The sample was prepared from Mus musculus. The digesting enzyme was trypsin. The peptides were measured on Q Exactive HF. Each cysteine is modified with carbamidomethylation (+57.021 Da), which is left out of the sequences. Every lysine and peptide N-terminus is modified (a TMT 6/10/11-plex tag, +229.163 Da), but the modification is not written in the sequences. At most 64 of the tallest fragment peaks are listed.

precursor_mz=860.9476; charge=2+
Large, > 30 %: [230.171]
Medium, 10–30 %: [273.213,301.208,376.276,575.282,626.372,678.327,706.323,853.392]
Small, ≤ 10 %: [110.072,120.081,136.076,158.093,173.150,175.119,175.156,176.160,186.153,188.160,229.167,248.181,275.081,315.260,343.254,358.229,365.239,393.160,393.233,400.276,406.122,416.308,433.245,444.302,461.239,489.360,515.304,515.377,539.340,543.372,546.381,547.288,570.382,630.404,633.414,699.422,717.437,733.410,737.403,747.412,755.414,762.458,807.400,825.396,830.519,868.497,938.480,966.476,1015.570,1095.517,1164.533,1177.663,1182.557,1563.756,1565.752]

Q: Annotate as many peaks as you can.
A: 376.276 -> y1 +K | 539.340 -> y2 +Y | 626.372 -> y3 +S | 755.414 -> y4 +E | 868.497 -> y5 +L | 1015.570 -> y6 +F | 301.208 -> b1 +A | 461.239 -> b2 +C | 575.282 -> b3 +N | 706.323 -> b4 +M | 853.392 -> b5 +F | 966.476 -> b6 +L | 1095.517 -> b7 +E | 1182.557 -> b8 +S | 737.403 -> y4-18 | 1164.533 -> b8-18 | 273.213 -> a1 | 433.245 -> a2 | 547.288 -> a3 | 678.327 -> a4 | 825.396 -> a5 | 938.480 -> a6 | 275.081 -> int CN | 393.160 -> int NMF | 406.122 -> int CNM | 120.081 -> immonium F | 136.076 -> immonium Y | 230.171 -> whole tag

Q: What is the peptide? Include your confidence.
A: ACNMFLESYK (confident, 99%)

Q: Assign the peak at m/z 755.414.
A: That peak, m/z 755.414, is y4: the last 4 residues (ESYK), charge 1+.

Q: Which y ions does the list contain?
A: y1, y2, y3, y4, y5 and y6.